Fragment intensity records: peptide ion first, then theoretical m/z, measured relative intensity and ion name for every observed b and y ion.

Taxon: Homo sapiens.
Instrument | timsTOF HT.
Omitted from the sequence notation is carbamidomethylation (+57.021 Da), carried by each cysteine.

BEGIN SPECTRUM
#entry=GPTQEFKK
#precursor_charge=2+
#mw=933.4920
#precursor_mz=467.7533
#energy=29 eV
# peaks
275.208: 40.4 y2
384.188: 65.8 b4
551.319: 38.6 y4
679.377: 100.0 y5
780.425: 84.2 y6
788.394: 36.8 b7
END SPECTRUM

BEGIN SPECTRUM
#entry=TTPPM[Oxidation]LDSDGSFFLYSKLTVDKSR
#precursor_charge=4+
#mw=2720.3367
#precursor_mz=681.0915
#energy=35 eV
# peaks
390.246: 25.6 y3
397.208: 29.7 b4
409.740: 24.7 y7^2
473.788: 18.0 y8^2
505.273: 29.7 y4
517.304: 39.5 y9^2
544.244: 27.6 b5
598.835: 100.0 y10^2
604.341: 19.5 y5
655.377: 44.8 y11^2
657.328: 13.4 b6
705.389: 32.0 y6
728.912: 21.8 y12^2
772.355: 8.4 b7
802.446: 17.4 y13^2
818.473: 28.2 y7
845.962: 13.1 y14^2
874.473: 16.0 y15^2
931.986: 23.5 y16^2
946.568: 16.9 y8
975.502: 25.9 y17^2
1033.016: 23.0 y18^2
1033.600: 26.5 y9
1196.663: 9.6 y10
END SPECTRUM

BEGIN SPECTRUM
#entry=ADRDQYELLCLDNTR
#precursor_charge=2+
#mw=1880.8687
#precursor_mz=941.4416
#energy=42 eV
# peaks
343.172: 28.3 b3
390.210: 100.0 y3
458.199: 53.8 b4
586.258: 26.6 b5
618.321: 28.3 y5
749.321: 30.1 b6
778.351: 45.7 y6
878.364: 30.1 b7
891.435: 38.7 y7
991.448: 35.8 b8
1004.519: 23.7 y8
1104.532: 46.8 b9
1133.562: 32.4 y9
1264.563: 19.1 b10
1424.684: 35.3 y11
1539.711: 37.6 y12
END SPECTRUM

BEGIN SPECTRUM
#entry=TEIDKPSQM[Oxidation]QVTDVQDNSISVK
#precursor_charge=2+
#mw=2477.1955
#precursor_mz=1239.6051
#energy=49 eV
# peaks
459.209: 38.9 b4
587.304: 71.6 b5
647.372: 41.1 y6
762.399: 100.0 y7
1104.553: 45.3 y10
END SPECTRUM

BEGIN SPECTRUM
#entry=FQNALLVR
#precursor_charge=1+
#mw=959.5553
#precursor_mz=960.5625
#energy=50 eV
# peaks
387.271: 42.8 y3
461.214: 100.0 b4
571.393: 21.9 y5
574.298: 95.8 b5
685.436: 26.0 y6
687.382: 50.4 b6
END SPECTRUM

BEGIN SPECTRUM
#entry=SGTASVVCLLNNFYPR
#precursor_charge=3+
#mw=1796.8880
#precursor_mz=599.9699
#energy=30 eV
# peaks
272.172: 34.9 y2
317.146: 28.4 b4
404.178: 22.5 b5
405.698: 9.0 y6^2
435.235: 49.5 y3
503.246: 12.8 b6
582.303: 60.2 y4
598.798: 20.4 y9^2
602.314: 30.8 b7
648.332: 25.3 y10^2
696.346: 62.3 y5
762.345: 14.2 b8
810.389: 100.0 y6
875.429: 39.8 b9
923.473: 55.4 y7
988.513: 20.1 b10
1036.557: 26.0 y8
1102.556: 19.4 b11
1196.588: 11.8 y9
1216.599: 13.5 b12
1295.656: 20.1 y10
1363.667: 12.1 b13
END SPECTRUM

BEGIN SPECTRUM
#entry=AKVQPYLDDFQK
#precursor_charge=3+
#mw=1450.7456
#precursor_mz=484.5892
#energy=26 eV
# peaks
262.663: 6.6 b5^2
275.171: 12.2 y2
299.208: 5.1 b3
326.650: 14.1 y5^2
383.193: 10.3 y6^2
422.240: 26.6 y3
427.266: 34.2 b4
458.250: 12.9 b8^2
464.724: 7.7 y7^2
513.251: 12.8 y8^2
524.319: 32.8 b5
537.267: 21.2 y4
577.280: 9.1 y9^2
652.294: 100.0 y5
653.327: 5.9 b11^2
687.382: 43.0 b6
690.862: 7.0 y11^2
765.378: 87.4 y6
800.466: 8.4 b7
915.493: 4.1 b8
928.441: 21.4 y7
1025.494: 5.2 y8
1030.520: 5.3 b9
1177.589: 10.0 b10
END SPECTRUM

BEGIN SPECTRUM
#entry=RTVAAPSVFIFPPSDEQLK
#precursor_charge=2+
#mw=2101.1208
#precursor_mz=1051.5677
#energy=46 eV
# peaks
388.255: 54.3 y3
428.262: 97.8 b4
499.299: 97.8 b5
517.298: 100.0 y4
632.325: 77.2 y5
683.383: 77.2 b7
816.410: 48.9 y7
913.463: 84.8 y8
1042.604: 50.0 b10
1060.531: 39.1 y9
1173.615: 38.0 y10
1189.673: 44.6 b11
END SPECTRUM

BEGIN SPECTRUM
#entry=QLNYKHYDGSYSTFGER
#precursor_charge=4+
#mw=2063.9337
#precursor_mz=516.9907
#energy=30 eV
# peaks
304.162: 45.8 y2
356.193: 50.8 b3
361.183: 54.2 y3
430.201: 66.9 y7^2
474.240: 99.2 b7^2
502.228: 60.2 y9^2
508.251: 63.6 y4
560.265: 100.0 b9^2
603.781: 55.9 b10^2
609.299: 35.6 y5
696.331: 43.2 y6
784.410: 32.2 b6
END SPECTRUM